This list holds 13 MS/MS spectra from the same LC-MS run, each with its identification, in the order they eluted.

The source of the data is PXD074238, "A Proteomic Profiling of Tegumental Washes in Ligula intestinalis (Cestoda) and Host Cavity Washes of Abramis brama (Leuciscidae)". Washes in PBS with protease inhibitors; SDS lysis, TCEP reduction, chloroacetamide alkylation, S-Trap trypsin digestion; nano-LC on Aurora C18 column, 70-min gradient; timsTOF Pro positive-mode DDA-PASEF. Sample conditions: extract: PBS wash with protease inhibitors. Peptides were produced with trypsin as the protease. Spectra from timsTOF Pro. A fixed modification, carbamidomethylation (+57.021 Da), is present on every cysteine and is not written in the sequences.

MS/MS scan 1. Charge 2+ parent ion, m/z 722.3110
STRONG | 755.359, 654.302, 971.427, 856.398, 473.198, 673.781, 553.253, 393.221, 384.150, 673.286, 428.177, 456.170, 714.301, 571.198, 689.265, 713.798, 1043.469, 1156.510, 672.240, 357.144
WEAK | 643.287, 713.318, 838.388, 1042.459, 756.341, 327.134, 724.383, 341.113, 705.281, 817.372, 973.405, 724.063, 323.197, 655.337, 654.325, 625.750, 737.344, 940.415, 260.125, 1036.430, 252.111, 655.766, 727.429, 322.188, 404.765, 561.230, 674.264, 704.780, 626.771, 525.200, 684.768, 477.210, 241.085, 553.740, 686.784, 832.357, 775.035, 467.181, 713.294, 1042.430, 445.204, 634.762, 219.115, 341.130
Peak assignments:
322.188: y2 +FR
393.221: y3 +A
553.253: y4 +C
654.302: y5 +T
755.359: y6 +T
856.398: y7 +T
971.427: y8 +D
1042.459: y9 +A
1156.510: y10 +N
643.287: y11²⁺ +E
473.198: b5
689.265: b7 +DT
737.344: y6-H2O
838.388: y7-H2O
477.210: y8-H2O²⁺
634.762: y11-NH3²⁺
384.150: b4-H2O
456.170: b5-NH3
571.198: b6-NH3
672.240: b7-NH3
260.125: a3
445.204: a5
713.318: parent-H2O²⁺
713.798: parent-NH3²⁺
714.301: parent-NH3²⁺ 13C
Rank 1: GTENADTTTCAFR
Confidence in the match: 99%
Cleavages seen: 10 of 12

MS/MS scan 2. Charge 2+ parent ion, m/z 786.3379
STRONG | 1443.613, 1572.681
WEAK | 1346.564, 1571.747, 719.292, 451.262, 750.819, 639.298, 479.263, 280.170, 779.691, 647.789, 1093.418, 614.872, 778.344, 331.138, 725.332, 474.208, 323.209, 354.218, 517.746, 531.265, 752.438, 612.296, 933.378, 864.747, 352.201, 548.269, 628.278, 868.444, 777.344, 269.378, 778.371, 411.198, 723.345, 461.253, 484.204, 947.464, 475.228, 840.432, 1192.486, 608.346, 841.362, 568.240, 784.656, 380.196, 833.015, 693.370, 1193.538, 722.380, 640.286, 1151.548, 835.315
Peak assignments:
475.228: y4
719.292: y6 +DE
933.378: y8 +VD
1093.418: y9 +C
1192.486: y10 +V
1346.564: y12 +PG
1443.613: y13 +P
750.819: y14²⁺ +G
380.196: b5
479.263: b6 +V
639.298: b7 +C
461.253: b6-H2O
451.262: a6
777.344: parent-H2O²⁺
628.278: int. PGVCVD
Rank 1: AGPPGVCVDDEGNER
Confidence in the match: 99%
Cleavages seen: 8 of 14

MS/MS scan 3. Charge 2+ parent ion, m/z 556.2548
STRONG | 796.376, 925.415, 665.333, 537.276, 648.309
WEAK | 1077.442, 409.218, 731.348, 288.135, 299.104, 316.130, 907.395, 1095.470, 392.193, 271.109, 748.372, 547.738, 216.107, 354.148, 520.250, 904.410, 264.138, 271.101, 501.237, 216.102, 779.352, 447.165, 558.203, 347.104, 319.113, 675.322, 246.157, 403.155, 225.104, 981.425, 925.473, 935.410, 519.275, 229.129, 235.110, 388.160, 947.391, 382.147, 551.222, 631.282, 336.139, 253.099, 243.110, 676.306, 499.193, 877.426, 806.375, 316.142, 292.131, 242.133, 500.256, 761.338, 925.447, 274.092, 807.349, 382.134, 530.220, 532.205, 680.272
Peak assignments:
246.157: y2 +AR
409.218: y3 +Y
537.276: y4 +Q
665.333: y5 +Q
796.376: y6 +M
925.415: y7 +E
316.130: b2 +WE
447.165: b3 +M
229.129: y2-NH3
392.193: y3-NH3
520.250: y4-NH3
648.309: y5-NH3
779.352: y6-NH3
907.395: y7-H2O
558.203: b4-NH3
288.135: a2
547.738: parent-NH3²⁺
292.131: int. QY
388.160: int. MQQ
551.222: int. MQQY
Rank 1: WEMQQYAR
Confidence in the match: 99%
Cleavages seen: 6 of 7

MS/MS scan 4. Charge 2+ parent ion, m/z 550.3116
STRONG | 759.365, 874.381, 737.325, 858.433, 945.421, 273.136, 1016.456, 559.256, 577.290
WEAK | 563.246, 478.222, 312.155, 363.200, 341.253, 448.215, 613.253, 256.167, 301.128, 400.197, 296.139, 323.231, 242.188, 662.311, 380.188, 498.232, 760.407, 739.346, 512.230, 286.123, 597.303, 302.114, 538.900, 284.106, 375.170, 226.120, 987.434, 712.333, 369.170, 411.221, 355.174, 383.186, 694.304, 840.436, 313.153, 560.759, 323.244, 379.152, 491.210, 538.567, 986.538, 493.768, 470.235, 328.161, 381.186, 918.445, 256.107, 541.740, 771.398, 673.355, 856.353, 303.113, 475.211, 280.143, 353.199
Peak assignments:
448.215: y3 +WDK
563.246: y4 +D
662.311: y5 +V
759.365: y6 +P
380.188: y6²⁺
858.433: y7 +V
986.538: y8 +K
493.768: y8²⁺
242.188: b2 +IK
341.253: b3 +V
840.436: y7-H2O
323.244: b3-H2O
312.155: int. PVD
411.221: int. VPVD
498.232: int. PVDW
Rank 1: IKVPVDWDK
Confidence in the match: 99%
Cleavages seen: 6 of 8

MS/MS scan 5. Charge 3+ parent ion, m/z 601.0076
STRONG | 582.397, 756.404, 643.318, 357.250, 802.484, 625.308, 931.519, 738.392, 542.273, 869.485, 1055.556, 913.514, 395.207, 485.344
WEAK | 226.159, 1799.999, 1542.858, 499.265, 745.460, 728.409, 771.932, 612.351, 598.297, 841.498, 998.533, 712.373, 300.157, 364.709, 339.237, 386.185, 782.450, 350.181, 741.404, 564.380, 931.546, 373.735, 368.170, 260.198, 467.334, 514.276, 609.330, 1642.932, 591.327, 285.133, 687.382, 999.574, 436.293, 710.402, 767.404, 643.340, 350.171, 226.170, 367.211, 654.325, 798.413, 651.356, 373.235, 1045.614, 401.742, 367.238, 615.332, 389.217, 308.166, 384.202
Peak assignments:
260.198: y2 +LK
357.250: y3 +P
485.344: y4 +K
582.397: y5 +P
745.460: y6 +Y
373.235: y6²⁺
802.484: y7 +G
401.742: y7²⁺
931.519: y8 +E
591.327: y10²⁺ +HL
710.402: y12²⁺ +HT
339.237: y3-H2O
467.334: y4-H2O
913.514: y8-H2O
300.157: int. LEG
389.217: int. YPK
436.293: int. PKPL
Rank 1: VGKPHTHLEGYPKPLK
Confidence in the match: 99%
Cleavages seen: 9 of 15

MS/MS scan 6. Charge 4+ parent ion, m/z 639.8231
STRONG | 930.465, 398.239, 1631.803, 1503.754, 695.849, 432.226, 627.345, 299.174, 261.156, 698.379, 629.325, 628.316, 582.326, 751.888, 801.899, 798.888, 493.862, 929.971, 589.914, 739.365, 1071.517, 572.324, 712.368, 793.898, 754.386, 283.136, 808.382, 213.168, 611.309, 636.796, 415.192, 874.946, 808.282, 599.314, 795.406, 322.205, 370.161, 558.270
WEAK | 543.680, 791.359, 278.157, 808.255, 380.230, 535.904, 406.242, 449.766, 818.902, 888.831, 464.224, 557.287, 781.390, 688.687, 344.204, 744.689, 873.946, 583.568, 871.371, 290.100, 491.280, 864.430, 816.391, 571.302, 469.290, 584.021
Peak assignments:
261.156: y2 +NK
628.316: y5 +HMV
751.888: y12²⁺
1631.803: y13 +E
816.391: y13²⁺
929.971: y15²⁺ +NI
299.174: b3 +NAL
398.239: b4 +V
599.314: b6 +SN
698.379: b7 +V
611.309: y5-NH3
864.430: y14-NH3²⁺
1071.517: y18-NH3²⁺
380.230: b4-H2O
795.406: b8-NH3
874.946: b16-NH3²⁺
415.192: int. SNVN
Rank 1: NALVSNVNIELYNALHYHMVNK
Confidence in the match: 90%
Cleavages seen: 8 of 21

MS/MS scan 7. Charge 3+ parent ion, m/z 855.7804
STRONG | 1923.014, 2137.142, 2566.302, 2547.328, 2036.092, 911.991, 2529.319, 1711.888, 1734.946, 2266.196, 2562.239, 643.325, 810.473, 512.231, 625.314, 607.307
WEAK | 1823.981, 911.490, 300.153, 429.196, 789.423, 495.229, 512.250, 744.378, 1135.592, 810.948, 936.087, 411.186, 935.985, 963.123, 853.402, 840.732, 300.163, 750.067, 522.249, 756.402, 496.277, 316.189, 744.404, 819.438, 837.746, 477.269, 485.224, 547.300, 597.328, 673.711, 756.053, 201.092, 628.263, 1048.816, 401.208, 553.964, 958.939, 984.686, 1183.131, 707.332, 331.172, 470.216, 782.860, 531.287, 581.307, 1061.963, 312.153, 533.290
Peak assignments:
547.300: y5
810.473: y14²⁺
1734.946: y15 +D
911.490: y16²⁺ +S
1923.014: y17 +T
2036.092: y18 +L
2137.142: y19 +T
2266.196: y20 +E
1183.131: y21²⁺ +V
300.153: b3 +EAV
429.196: b4 +E
643.325: b6 +TL
744.378: b7 +T
411.186: b4-H2O
512.231: b5-H2O
625.314: b6-H2O
Rank 1: EAVETLTSDPLYYRPVAIALDTK
Confidence in the match: 90%
Cleavages seen: 9 of 22

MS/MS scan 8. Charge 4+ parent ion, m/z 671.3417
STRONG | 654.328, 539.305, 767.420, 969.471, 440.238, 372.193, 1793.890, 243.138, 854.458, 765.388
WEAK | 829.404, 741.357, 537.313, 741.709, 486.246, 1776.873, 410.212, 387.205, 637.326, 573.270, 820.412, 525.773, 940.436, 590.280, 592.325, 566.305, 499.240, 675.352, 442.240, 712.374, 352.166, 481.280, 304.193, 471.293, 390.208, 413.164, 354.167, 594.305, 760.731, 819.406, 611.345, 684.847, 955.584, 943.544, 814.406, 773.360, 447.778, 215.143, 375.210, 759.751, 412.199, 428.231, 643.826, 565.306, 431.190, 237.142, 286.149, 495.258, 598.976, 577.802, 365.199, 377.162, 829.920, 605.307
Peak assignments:
440.238: y4
539.305: y5 +V
654.328: y6 +D
767.420: y7 +L
854.458: y8 +S
969.471: y9 +D
428.231: y12³⁺ +LTV
829.404: y15²⁺ +PYD
712.374: y19³⁺
243.138: b2 +EL
390.208: b3 +F
286.149: y3-NH3
375.210: y7-H2O²⁺
525.773: y10-H2O²⁺
820.412: y15-H2O²⁺
1776.873: y16-H2O
372.193: b3-H2O
215.143: a2
590.280: int. PYDLT
Rank 1: ELFASLNLHPYDLTVDSLDVHAGR
Confidence in the match: 90%
Cleavages seen: 11 of 23

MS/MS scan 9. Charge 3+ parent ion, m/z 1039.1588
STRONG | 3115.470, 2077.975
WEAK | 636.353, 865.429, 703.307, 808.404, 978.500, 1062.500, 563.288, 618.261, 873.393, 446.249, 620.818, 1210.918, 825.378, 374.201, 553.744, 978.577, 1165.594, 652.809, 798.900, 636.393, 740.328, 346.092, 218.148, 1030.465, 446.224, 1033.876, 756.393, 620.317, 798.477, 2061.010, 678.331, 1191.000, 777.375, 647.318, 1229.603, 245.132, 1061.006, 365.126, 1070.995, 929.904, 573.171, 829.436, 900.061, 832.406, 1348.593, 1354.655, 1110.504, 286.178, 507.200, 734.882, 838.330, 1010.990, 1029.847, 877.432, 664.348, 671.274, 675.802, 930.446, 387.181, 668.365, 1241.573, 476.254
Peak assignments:
636.353: y5
808.404: y7 +GD
865.429: y8 +G
978.500: y9 +L
563.288: y10²⁺ +F
620.317: y11²⁺ +N
1354.655: y12 +D
703.307: b6
873.393: b8 +VA
618.261: b11²⁺ +CAM
1348.593: b12 +L
3115.470: parent
620.818: y11²⁺ 13C
Rank 1: SSRDEQVACAMLATQLDNFLGGDPVQHR
Confidence in the match: 90%
Cleavages seen: 11 of 27

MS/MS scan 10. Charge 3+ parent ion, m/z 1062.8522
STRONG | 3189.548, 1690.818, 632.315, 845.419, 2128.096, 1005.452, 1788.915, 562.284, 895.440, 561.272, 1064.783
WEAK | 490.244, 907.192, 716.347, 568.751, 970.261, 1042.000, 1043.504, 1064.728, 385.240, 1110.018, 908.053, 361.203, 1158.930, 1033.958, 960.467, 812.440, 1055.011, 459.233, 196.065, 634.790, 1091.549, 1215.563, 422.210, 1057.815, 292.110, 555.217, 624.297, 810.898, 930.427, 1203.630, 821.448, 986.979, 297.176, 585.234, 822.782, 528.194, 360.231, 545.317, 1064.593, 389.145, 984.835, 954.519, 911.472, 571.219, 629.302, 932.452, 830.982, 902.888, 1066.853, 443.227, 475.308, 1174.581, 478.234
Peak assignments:
361.203: y2 +WR
490.244: y3 +E
561.272: y4 +A
632.315: y5 +A
845.419: y7 +NV
1005.452: y8 +C
1788.915: b17
960.467: b18²⁺ +M
1042.000: b19²⁺ +Y
1091.549: b20²⁺ +V
Rank 1: VVNAPIFHVNADDPEAVMYVCNVAAEWR
Confidence in the match: 90%
Cleavages seen: 9 of 27

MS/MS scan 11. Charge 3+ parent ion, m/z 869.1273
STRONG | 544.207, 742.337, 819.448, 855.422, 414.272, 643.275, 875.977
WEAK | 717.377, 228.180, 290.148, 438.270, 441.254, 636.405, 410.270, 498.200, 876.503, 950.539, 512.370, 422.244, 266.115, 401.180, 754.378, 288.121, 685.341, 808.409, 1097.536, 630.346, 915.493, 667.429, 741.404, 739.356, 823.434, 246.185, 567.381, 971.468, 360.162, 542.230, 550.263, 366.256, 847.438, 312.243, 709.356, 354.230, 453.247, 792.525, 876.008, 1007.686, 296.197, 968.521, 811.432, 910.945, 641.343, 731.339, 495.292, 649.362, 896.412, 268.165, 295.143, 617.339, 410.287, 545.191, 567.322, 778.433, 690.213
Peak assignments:
246.185: y2 +VK
414.272: y4 +PA
630.346: y6 +ES
717.377: y7 +S
819.448: y17²⁺
875.977: y18²⁺ +L
266.115: b3 +(pyro)-QGP
544.207: b5 +YD
643.275: b6 +V
742.337: b7 +V
855.422: b8 +L
968.521: b9 +L
268.165: int. LPG
438.270: int. PGGLL
495.292: int. PGGLLG
Rank 1: (pyro)-QGPYDVVLLPGGLLGAQNLSESPAVK
Confidence in the match: 90%
Cleavages seen: 10 of 25

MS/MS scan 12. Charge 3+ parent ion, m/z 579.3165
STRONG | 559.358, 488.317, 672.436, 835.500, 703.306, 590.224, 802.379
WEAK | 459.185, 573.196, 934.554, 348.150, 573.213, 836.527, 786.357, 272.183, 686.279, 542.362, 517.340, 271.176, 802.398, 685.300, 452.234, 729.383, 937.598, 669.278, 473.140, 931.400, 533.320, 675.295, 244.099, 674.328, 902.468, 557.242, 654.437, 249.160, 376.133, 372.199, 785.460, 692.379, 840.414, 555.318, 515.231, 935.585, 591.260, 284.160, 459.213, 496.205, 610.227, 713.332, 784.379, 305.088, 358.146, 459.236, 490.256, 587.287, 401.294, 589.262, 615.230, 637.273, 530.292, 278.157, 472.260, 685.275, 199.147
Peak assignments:
401.294: y3 +LIR
488.317: y4 +S
559.358: y5 +A
672.436: y6 +L
835.500: y7 +Y
934.554: y8 +V
459.185: b4
590.224: b5 +M
703.306: b6 +L
802.379: b7 +V
271.176: y2-NH3
654.437: y6-H2O
573.196: b5-NH3
685.300: b6-H2O
686.279: b6-NH3
784.379: b7-H2O
472.260: int. QMLV
Rank 1: TNDQMLVVYLASLIR
Confidence in the match: 99%
Cleavages seen: 9 of 14

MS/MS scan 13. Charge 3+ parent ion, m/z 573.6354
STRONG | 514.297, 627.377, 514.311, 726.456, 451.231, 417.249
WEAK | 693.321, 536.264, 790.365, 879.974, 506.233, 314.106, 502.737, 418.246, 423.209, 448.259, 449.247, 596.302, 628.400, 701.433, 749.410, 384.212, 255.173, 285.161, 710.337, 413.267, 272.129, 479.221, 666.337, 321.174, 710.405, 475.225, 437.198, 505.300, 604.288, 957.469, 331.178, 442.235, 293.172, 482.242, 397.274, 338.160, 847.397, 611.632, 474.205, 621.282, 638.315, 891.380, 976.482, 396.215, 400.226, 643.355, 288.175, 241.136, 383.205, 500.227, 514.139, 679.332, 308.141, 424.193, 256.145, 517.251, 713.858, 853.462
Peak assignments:
417.249: y3 +LER
514.297: y4 +P
627.377: y5 +I
726.456: y6 +V
505.300: y8²⁺ +PW
710.337: b6
400.226: y3-NH3
448.259: y7-NH3²⁺
Rank 1: AGTFFWPWVIPLER
Confidence in the match: 90%
Cleavages seen: 5 of 13